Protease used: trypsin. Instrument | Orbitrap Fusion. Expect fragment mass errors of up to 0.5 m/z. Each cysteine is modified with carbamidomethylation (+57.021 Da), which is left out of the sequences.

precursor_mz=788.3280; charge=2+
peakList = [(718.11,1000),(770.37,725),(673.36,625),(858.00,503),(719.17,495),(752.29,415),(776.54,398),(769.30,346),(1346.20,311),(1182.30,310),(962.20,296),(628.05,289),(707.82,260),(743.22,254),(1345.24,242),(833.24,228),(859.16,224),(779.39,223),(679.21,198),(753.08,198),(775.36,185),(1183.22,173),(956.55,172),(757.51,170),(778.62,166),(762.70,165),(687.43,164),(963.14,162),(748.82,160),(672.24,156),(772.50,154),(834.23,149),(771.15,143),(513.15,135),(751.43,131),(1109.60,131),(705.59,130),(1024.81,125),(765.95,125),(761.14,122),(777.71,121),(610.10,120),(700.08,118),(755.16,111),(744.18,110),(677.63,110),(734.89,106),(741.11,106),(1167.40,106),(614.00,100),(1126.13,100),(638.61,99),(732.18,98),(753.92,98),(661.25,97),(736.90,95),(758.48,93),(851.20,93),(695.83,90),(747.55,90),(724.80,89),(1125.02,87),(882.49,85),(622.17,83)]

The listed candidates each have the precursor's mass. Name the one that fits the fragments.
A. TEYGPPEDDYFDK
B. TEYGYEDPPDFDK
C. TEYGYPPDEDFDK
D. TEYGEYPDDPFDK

B = TEYGYEDPPDFDK.

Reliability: very high, 99%
Fragment annotation: b5 = 614.00 | y11 2+ = 673.36 | y6 = 718.11 | y6 isotope = 719.17 | b6 = 743.22 | b6 isotope = 744.18 | precursor-H2O 2+ = 779.39 | y7 = 833.24 | y7 isotope = 834.23 | b7 = 858.00 | b7 isotope = 859.16 | y8 = 962.20 | y8 isotope = 963.14 | b10 = 1167.40 | y10 = 1182.30 | y10 isotope = 1183.22 | y11 = 1345.24